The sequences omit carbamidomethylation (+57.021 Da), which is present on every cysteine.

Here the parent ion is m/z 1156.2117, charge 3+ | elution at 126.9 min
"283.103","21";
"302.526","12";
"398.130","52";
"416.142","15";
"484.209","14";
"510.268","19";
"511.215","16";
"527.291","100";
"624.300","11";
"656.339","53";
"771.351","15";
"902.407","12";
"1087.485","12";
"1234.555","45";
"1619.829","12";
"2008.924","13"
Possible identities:
* EGNDLIAEMEEAGVFDKTALVFGQMDEPPGTR, probability 0.60
Precursor neutral mass: 3465.613 Da
Ion assignments: 527.291 = y5, 656.339 = y6, 902.407 = y8, 1087.485 = y10, 1234.555 = y11, 416.142 = b4, 510.268 = y5-NH3, 283.103 = b3-H2O, 398.130 = b4-H2O, 511.215 = b5-H2O, 624.300 = b6-H2O

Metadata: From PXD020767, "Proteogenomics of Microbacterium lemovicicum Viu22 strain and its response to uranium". The sample originates from Microbacterium sp. LEw-1055. Recorded for this sample: strain: Viu22. The digest was prepared with trypsin. Spectrometer: Q Exactive HF.